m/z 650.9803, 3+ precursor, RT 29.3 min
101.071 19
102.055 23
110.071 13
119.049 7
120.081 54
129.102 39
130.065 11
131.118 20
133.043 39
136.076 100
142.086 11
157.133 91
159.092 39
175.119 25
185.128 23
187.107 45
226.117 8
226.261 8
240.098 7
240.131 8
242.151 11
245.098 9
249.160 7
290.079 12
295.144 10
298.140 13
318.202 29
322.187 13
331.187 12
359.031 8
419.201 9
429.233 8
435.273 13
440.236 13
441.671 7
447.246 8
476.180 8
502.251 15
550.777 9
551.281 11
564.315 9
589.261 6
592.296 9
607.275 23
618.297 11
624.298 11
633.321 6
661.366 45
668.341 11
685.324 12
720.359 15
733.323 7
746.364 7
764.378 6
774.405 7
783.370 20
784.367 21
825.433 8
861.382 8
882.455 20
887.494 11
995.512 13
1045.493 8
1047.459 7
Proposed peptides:
#1 ALC[Carbamidomethyl]SEKLDQWLC[Carbamidomethyl]EK[Carboxymethyl]L: 40%
Peak assignments:
imm Q: 101.071
imm E: 102.055
imm C(cam): 133.043
a2+: 157.133
imm W: 159.092
b2+: 185.128
y2+: 318.202
y3-H2O+: 429.233
y3+: 447.246
C[Carbamidomethyl]EK[Carboxymethyl] internal: 476.180
y4-H2O+: 589.261
y4+: 607.275
y5+: 720.359
b9+: 1045.493

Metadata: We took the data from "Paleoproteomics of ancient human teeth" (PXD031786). Origin (species): Homo sapiens. Sample conditions: material: ancient tooth. The enzyme used for digestion was trypsin. Mass spectrometer: Orbitrap Exploris 480.